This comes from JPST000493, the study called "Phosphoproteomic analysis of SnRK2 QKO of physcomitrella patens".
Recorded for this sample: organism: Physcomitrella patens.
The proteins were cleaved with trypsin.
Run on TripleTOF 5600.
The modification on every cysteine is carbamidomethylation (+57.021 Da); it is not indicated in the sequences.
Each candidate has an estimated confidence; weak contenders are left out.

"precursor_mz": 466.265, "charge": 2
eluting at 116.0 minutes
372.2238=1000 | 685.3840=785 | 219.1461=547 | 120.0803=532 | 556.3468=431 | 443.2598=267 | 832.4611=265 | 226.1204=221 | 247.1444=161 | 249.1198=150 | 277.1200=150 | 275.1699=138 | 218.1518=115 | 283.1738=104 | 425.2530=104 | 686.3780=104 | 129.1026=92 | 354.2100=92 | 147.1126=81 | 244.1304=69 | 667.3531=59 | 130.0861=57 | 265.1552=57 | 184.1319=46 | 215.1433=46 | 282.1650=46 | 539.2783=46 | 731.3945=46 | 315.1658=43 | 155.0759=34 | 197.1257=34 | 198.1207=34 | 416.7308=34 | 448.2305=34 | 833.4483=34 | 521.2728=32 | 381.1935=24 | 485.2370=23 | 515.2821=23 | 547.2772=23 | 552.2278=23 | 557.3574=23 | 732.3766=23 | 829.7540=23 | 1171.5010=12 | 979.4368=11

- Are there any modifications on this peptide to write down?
  No reportable modification.

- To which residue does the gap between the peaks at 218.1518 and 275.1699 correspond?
  Subtraction gives 57.0181, which matches the residue mass of glycine (G) (57.0215).

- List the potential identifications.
  VFEIAPGAK (prob. 0.99)

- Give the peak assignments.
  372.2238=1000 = y4 | 685.3840=785 = y7 | 219.1461=547 = a2 | 120.0803=532 = immonium F | 556.3468=431 = y6 | 443.2598=267 = y5 | 832.4611=265 = y8 | 226.1204=221 = internal APG | 247.1444=161 = b2 | 249.1198=150 = n/a | 277.1200=150 = internal FE | 275.1699=138 = y3 | 218.1518=115 = y2 | 283.1738=104 = n/a | 425.2530=104 = n/a | 686.3780=104 = n/a | 129.1026=92 = y1-H2O | 354.2100=92 = n/a | 147.1126=81 = y1 | 244.1304=69 = n/a | 667.3531=59 = n/a | 130.0861=57 = y1-NH3 | 265.1552=57 = n/a | 184.1319=46 = n/a | 215.1433=46 = n/a | 282.1650=46 = n/a | 539.2783=46 = n/a | 731.3945=46 = n/a | 315.1658=43 = n/a | 155.0759=34 = n/a | 197.1257=34 = n/a | 198.1207=34 = n/a | 416.7308=34 = y8++ | 448.2305=34 = n/a | 833.4483=34 = n/a | 521.2728=32 = n/a | 381.1935=24 = n/a | 485.2370=23 = n/a | 515.2821=23 = n/a | 547.2772=23 = n/a | 552.2278=23 = n/a | 557.3574=23 = n/a | 732.3766=23 = n/a | 829.7540=23 = n/a | 1171.5010=12 = n/a | 979.4368=11 = n/a

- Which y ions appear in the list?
  y1, y2, y3, y4, y5, y6, y7 and y8.

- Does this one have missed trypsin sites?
  None present.

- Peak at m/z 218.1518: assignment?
  At m/z 218.1518 the ion is y2, which denotes the last 2 residues (AK), charge 1+.